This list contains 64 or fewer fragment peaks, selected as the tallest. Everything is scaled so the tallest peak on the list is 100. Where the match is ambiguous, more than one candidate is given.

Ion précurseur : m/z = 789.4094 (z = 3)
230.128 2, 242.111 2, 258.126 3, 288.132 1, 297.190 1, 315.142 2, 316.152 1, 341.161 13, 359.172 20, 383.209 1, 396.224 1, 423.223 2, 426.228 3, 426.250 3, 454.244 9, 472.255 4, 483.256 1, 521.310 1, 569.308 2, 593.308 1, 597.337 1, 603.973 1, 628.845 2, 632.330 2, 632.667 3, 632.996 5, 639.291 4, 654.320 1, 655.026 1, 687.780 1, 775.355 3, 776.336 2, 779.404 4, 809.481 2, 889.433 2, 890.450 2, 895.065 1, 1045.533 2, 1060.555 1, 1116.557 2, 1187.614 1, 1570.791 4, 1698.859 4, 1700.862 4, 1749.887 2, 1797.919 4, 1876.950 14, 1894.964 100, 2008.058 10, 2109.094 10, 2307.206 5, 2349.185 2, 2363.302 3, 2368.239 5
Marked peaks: y19 (1894.964) | b3 (359.172) | y19-H2O (1876.950) | b3-H2O (341.161) | y21 (2109.094) | y20 (2008.058) | b4-H2O (454.244) | y5 (639.291) | y15 (1570.791) | y18 (1797.919) | y17 (1698.859) | b4 (472.255) | b2 (258.126) | b5 (569.308) | y3 (423.223) | y7 (889.433) | y9 (1045.533) | a2 (230.128) | y10 (1116.557) | y18-H2O^2 (890.450) | y11 (1187.614) | int. WT (288.132) | int. PVGATG (483.256)
Candidate: AWTIPVGATGPQAAGVIHTDFEK
ID confidence: 0.99
Chemical formula: C108H164N28O32
Mass error: -0.1 ppm
Share of listed intensity explained: 76%
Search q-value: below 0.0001
Species: Caulobacter vibrioides

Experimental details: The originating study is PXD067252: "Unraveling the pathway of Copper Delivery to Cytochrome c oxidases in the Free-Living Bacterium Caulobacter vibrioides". The sample was prepared from Caulobacter vibrioides NA1000. Conditions of this sample: strain: NA1000; material: whole cells. Digestion: trypsin. Instrument used: timsTOF Pro.